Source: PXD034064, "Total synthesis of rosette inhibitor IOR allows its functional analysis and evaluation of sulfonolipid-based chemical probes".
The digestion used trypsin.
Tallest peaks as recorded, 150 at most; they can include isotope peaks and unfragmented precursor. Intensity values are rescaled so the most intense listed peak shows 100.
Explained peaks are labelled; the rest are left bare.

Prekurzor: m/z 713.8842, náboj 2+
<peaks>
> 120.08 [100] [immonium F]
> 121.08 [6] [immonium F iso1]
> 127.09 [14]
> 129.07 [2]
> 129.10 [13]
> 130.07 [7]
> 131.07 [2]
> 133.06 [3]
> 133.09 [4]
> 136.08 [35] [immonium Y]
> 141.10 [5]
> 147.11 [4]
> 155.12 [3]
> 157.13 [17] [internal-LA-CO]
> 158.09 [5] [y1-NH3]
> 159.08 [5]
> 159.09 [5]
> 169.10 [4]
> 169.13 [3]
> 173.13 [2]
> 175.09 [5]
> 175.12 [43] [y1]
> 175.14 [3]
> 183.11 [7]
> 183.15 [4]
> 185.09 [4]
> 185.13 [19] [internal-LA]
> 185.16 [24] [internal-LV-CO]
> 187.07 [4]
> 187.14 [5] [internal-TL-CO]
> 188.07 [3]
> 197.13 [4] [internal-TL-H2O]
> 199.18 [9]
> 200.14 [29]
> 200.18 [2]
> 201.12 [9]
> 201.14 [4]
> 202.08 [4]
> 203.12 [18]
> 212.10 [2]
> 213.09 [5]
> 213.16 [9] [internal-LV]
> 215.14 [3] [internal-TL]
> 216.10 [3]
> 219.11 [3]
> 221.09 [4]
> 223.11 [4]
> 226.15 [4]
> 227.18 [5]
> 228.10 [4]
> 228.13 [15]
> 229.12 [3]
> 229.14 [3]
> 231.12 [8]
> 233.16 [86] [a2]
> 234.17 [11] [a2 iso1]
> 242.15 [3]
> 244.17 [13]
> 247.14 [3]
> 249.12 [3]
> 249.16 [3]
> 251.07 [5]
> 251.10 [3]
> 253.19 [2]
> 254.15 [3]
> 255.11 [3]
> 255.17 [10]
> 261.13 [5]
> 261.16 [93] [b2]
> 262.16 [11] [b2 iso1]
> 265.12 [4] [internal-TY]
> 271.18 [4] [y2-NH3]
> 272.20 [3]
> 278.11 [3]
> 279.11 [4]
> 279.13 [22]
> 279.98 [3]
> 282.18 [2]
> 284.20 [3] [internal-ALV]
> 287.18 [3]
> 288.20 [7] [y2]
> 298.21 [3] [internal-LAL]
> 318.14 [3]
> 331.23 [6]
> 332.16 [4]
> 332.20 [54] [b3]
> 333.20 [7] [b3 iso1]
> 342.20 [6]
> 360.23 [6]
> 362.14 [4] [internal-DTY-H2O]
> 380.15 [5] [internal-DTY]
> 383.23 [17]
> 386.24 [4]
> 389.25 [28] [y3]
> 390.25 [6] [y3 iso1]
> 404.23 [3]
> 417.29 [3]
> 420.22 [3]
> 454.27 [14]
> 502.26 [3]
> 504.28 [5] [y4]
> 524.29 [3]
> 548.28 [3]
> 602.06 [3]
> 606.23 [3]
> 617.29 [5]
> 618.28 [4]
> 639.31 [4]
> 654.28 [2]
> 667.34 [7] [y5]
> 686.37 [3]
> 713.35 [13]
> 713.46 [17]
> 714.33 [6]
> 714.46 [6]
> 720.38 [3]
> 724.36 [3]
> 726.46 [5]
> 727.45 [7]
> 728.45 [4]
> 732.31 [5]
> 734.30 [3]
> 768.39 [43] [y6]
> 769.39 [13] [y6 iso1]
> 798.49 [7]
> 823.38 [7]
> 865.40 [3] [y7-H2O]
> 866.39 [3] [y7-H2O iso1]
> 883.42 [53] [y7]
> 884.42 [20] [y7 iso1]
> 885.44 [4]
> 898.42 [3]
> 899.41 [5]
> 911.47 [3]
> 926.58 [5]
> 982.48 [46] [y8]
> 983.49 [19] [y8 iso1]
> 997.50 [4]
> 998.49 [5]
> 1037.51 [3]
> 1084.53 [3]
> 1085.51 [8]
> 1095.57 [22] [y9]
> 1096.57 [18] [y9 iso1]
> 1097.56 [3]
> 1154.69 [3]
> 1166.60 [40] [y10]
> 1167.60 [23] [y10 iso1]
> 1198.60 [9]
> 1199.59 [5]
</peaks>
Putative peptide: FLALVDTYDTLR (very strong)
PTMs: none
Elemental formula: C66H103N15O20
Calculated mass: 1425.7504 Da
Intensity explained: 61%
From protein: Nicotinate phosphoribosyltransferase (PTSG_10034, F2UPB4)
Protein positions: 287-298
Species: Salpingoeca rosetta
Observed mass: 1425.754 Da
Order not shown by the fragments: F1-L2